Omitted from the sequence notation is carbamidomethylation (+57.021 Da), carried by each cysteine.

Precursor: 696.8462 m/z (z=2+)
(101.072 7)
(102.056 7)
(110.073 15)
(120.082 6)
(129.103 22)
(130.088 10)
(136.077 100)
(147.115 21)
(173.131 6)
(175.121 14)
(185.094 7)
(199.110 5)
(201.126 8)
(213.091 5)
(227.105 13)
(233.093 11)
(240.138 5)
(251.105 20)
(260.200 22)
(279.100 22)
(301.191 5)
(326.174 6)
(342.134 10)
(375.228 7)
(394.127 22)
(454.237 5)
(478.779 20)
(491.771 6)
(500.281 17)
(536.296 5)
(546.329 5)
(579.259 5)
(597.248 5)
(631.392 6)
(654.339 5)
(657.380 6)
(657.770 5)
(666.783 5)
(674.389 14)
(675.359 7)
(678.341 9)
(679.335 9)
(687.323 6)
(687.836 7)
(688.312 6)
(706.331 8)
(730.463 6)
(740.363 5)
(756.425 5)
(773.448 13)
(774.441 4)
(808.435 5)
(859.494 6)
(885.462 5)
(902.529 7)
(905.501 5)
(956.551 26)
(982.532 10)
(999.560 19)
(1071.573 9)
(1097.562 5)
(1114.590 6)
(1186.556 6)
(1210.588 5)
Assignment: YDDPEVQK[Carbamyl]DIK
Est. probability: 90%
Modified residues: carbamylation on K8
Chemical formula: C60H93N15O23
Theoretical neutral mass: 1391.6569 Da
Precursor mass error: +15.0 ppm
Explained intensity: 60%
Bond coverage: 8 of 10
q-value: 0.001
Residues whose order the peaks leave open: Y1-D2, P4-E5
Fragment assignments:
mz,ion
147.115,y1
260.200,y2
375.228,y3
546.329,y4
674.389,y5
773.448,y6
999.560,y8
500.281,y8^2
1114.590,y9
279.100,b2
394.127,b3
129.103,y1-H2O
130.088,y1-NH3
756.425,y6-NH3
982.532,y8-NH3
491.771,y8-NH3^2
1097.562,y9-NH3
251.105,a2
687.836,prec-H2O^2
199.110,internal PE-CO
227.105,internal PE
326.174,internal PEV
342.134,internal DPE
454.237,internal PEVQ
740.363,internal PEVQK[Carbamyl]D
101.072,imm. Q
102.056,imm. E
136.077,imm. Y

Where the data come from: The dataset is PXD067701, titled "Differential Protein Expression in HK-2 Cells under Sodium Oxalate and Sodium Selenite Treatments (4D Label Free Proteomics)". Source species: Homo sapiens. The digest was prepared with trypsin. Acquired on Q Exactive with HCD.